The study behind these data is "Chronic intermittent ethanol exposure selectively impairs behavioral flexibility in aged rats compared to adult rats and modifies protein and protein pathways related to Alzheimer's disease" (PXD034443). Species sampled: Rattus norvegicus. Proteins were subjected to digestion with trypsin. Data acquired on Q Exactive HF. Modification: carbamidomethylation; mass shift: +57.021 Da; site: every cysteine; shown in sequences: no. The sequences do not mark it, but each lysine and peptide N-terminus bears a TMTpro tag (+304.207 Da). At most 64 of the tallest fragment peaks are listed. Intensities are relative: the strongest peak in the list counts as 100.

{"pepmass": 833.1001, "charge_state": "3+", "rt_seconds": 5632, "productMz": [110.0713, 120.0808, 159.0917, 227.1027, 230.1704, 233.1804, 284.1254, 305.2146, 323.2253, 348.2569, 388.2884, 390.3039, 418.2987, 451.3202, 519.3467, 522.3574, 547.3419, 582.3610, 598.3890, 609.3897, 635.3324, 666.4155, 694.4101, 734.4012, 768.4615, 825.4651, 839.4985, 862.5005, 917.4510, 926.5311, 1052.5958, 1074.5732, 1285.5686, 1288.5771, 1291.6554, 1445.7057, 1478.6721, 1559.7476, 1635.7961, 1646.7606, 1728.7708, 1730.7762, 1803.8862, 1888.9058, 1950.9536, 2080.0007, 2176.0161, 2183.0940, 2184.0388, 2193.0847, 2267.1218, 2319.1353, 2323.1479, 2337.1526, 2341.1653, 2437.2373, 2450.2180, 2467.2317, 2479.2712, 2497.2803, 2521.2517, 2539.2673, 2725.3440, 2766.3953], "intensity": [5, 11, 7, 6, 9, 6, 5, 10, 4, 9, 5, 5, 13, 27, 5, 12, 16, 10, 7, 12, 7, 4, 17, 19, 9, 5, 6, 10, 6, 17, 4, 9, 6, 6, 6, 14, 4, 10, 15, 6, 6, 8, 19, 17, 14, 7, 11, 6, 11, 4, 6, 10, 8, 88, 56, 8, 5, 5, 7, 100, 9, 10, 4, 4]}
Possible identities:
1) LEFPAPYWDNITDSAK with a sodium ion in place of a proton (+21.982 Da) (unlocalised), probability 90%
Assigned peaks: 451.3202 [y1+] | 522.3574 [y2+] | 609.3897 [y3+] | 825.4651 [y5+] | 1052.5958 [y7+] | 1635.7961 [y11+] | 1803.8862 [y13+] | 1950.9536 [y14+] | 2080.0007 [y15+] | 418.2987 [b1+] | 547.3419 [b2+] | 694.4101 [b3+] | 862.5005 [b5+] | 1445.7057 [b9+] | 1559.7476 [b10+] | 1888.9058 [b13+] | 390.3039 [a1+] | 519.3467 [a2+] | 666.4155 [a3+] | 2497.2803 [prec+] | 120.0808 [immonium F] | 159.0917 [immonium W] | 305.2146 [cleaved tag]